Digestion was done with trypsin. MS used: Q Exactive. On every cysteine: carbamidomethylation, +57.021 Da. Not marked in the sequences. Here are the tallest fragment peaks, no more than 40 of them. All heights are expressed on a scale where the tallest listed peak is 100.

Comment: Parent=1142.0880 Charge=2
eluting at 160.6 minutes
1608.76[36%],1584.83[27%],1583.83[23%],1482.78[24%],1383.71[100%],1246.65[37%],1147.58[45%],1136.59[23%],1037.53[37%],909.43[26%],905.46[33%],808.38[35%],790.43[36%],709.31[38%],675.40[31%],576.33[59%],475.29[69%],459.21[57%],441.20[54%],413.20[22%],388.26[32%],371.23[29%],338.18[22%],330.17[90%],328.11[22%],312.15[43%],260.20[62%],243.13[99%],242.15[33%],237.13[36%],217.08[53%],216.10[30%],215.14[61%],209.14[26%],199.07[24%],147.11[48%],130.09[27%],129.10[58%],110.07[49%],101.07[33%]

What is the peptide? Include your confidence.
{"LESELQTVHVELDDVTSQLK": 0.99}

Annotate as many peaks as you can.
1383.71,y12
243.13,b2
330.17,b3
475.29,y4
260.20,y2
215.14,a2
576.33,y5
129.10,y1-H2O
459.21,b4
441.20,b4-H2O
217.08,int(ES)
110.07,immonium H
147.11,y1
1147.58,y10
312.15,b3-H2O
1037.53,b9
1246.65,y11
237.13,int(VH)
790.43,y7
1608.76,b14
101.07,immonium Q
905.46,y8
242.15,int(LQ)
388.26,y3
675.40,y6
216.10,int(SQ)
371.23,y3-NH3
130.09,y1-NH3
1584.83,y14 isotope
209.14,int(VH-CO)
1482.78,y13
199.07,int(ES-H2O)
1583.83,y14
1136.59,b10
338.18,int(TVH)

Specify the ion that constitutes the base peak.
Peak m/z 1383.71 -> y12: the last 12 residues (HVELDDVTSQLK), charge 1+.

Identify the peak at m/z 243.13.
Peak m/z 243.13 -> b2: the first 2 residues (LE), charge 1+.

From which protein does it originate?
BMA-MYO-3 (Bma-myo-3, A0A1P6BIP7), residues 1744 to 1763.

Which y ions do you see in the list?
y1, y2, y3, y4, y5, y6, y7, y8, y10, y11, y12, y13 and y14.